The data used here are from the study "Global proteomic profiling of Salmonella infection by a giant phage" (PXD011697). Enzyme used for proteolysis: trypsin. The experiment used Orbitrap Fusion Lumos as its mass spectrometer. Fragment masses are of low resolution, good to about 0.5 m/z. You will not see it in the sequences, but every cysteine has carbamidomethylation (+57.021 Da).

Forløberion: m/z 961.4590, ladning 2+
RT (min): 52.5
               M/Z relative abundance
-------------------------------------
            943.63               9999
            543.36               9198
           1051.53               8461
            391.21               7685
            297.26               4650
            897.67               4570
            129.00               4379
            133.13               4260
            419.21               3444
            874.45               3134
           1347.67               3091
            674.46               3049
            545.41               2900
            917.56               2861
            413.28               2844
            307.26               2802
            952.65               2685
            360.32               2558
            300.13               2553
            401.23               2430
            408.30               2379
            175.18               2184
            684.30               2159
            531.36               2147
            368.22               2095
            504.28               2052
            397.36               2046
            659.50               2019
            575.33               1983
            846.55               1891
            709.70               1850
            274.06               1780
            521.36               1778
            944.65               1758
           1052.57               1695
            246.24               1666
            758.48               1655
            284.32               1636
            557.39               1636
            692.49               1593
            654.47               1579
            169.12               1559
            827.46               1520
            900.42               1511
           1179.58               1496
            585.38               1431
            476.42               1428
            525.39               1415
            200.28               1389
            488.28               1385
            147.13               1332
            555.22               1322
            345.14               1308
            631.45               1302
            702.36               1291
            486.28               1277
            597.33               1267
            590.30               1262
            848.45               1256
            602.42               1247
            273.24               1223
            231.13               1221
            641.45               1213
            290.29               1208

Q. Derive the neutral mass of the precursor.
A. Neutral mass = 2 × (m/z − 1.00728) = 1920.903 Da.

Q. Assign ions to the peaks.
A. 147.13 y1 +K | 307.26 y2 +C | 408.30 y3 +T | 521.36 y4 +L | 897.67 y8 | 1051.53 y10 +PG | 1179.58 y11 +K | 590.30 y11^2 | 1347.67 y13 +PA | 674.46 y13^2 | 846.55 y16^2 +CIA | 231.13 b2 +TE | 391.21 b3 +C | 504.28 b4 +I | 575.33 b5 +A | 290.29 y2-NH3 | 486.28 b4-H2O | 557.39 b5-H2O | 654.47 b6-H2O | 952.65 precursor-H2O^2 | 1052.57 y10+i

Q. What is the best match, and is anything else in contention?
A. TECIAPAKPGGGFDLTCK
Confidence in the match: 99%

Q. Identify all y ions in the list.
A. y1, y2, y3, y4, y8, y10, y11, y13 and y16.

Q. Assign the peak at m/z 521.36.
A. The m/z 521.36 peak is y4, meaning the last 4 residues (LTCK), charge 1+.

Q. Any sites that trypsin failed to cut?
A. No.

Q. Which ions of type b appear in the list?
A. b2, b3, b4 and b5.